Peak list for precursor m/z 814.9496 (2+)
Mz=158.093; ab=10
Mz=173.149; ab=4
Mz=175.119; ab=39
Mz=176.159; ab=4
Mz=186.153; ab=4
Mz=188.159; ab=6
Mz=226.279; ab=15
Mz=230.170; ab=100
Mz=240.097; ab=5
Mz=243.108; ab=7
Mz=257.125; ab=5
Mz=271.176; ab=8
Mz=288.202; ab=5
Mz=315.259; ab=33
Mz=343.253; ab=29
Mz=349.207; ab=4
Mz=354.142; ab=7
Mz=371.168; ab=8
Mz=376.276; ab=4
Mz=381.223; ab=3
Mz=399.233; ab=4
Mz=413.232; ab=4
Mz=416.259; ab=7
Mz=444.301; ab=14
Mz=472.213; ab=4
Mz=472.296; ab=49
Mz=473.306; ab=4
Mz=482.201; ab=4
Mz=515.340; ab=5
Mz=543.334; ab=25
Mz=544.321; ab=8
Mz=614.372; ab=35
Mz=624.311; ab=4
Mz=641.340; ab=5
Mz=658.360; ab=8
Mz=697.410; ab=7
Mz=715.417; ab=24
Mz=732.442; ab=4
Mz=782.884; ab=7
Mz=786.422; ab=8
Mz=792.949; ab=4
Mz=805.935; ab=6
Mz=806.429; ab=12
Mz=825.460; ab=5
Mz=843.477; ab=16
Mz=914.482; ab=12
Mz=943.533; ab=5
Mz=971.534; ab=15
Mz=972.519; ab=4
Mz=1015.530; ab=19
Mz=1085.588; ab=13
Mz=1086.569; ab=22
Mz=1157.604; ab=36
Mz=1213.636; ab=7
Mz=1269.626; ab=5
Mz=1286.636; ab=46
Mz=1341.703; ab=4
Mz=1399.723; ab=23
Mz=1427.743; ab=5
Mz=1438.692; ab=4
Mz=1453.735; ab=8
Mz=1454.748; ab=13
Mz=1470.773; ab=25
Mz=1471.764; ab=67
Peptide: (+229.16)-LEAATQQNQQLR
Estimated probability: 0.99
Modified residues: a TMT 6/10/11-plex tag on the N-terminus
Chemical formula: C65[13C]4H118N21[15N]O23
Calculated monoisotopic mass: 1627.8845 Da
Precursor mass error: +0.1 ppm
Protein: Golgin subfamily A member 2 (GOLGA2, Q08379)
Protein's organism: Homo sapiens
Precursor neutral mass: 1627.885 Da
Order not shown by the fragments: none
Explained peaks:
- intact tag, 230.170
- b2, 472.296
- y11, 1286.636
- y1, 175.119
- y10, 1157.604
- b4, 614.372
- a1, 315.259
- b1, 343.253
- b3, 543.334
- b5, 715.417
- y9, 1086.569
- y8, 1015.530
- b6, 843.477
- b7, 971.534
- a2, 444.301
- b8, 1085.588
- y7, 914.482
- p-NH3++, 806.429
- y1-NH3, 158.093
- y4, 544.321
- y5, 658.360
- y6, 786.422
- y2-NH3, 271.176
- int QQN, 371.168
- int QN, 243.108
- y3, 416.259
- b5-H2O, 697.410
- b9, 1213.636
- p-H2O++, 805.935
- a3, 515.340
- y2, 288.202
- b6-H2O, 825.460
- int QQ, 257.125
- y5-NH3, 641.340
- y11-NH3, 1269.626
- int TQQN, 472.213
- b10, 1341.703
- y3-NH3, 399.233

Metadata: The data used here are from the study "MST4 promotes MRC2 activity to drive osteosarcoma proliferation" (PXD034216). Sample species: Homo sapiens. The sample: strain: SaOS-2; material: osteosarcoma cells; tmt mix: MST4 overexpression and empty vector control, three replicates each. The digestion used trypsin. Spectra from Orbitrap Fusion, fragmentation method HCD.